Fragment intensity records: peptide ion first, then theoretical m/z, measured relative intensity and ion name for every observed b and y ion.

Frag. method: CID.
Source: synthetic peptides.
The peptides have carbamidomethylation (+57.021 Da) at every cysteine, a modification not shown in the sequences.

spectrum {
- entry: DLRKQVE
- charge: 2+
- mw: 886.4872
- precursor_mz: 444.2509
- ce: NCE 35
      Mass  rel. int.        Ion
================================
   148.060          5         y1
   229.118          2         b2
   247.129          7         y2
   321.190          5      b5^2+
   330.195          3      y5^2+
   370.724         41      b6^2+
   385.219          4         b3
   386.737        100      y6^2+
   503.282          2         y4
   513.314          8         b4
   641.373          9         b5
   659.383          2         y5
   740.441          4         b6
}

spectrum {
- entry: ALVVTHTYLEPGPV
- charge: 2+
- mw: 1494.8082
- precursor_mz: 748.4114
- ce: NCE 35
      Mass  rel. int.        Ion
================================
   215.139          3         y2
   272.160          4         y3
   369.213         54         y4
   498.256         10         y5
   611.340          2         y6
   612.835          1     b11^2+
   641.346          3     b12^2+
   689.872          8     b13^2+
   712.893          2     y13^2+
   722.420          1         b7
   885.483          4         b8
   998.567         25         b9
  1127.609        100        b10
  1281.684          3        b12
}

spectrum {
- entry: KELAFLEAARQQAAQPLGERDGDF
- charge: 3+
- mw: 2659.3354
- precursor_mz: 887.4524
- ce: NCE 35
      Mass  rel. int.        Ion
================================
   258.145          1         b2
   371.229          3         b3
   442.266          5         b4
   503.235          7      y9^2+
   565.322          4     b10^2+
   589.334          8         b5
   609.263          7         y5
   629.351          4     b11^2+
   638.302          3     y12^2+
   693.380         11     b12^2+
   702.419          9         b6
   728.899         20     b13^2+
   738.305          3         y6
   764.418         28     b14^2+
   766.360          2     y14^2+
   795.327         15         y7
   828.447         85     b15^2+
   831.461          8         b7
   844.411         17     y15^2+
   876.973          5     b16^2+
   879.930          3     y16^2+
   902.498          4         b8
   908.411          5         y8
   915.448         40     y17^2+
   933.515          9     b17^2+
   962.026          2     b18^2+
   973.535          5         b9
   979.969         49     y18^2+
  1005.464         82         y9
  1026.547          5     b19^2+
  1036.511         67     y19^2+
  1104.598          3     b20^2+
  1110.046         84     y20^2+
  1129.636          4        b10
  1133.522          7        y10
  1145.564         61     y21^2+
  1162.111          2     b21^2+
  1202.106         97     y22^2+
  1204.559         16        y11
  1248.135          2     b23^2+
  1257.695         14        b11
  1266.628        100     y23^2+
  1275.596          7        y12
  1385.754          1        b12
  1403.655          1        y13
  1456.791          1        b13
  1527.828          4        b14
  1531.714          1        y14
  1655.886          2        b15
}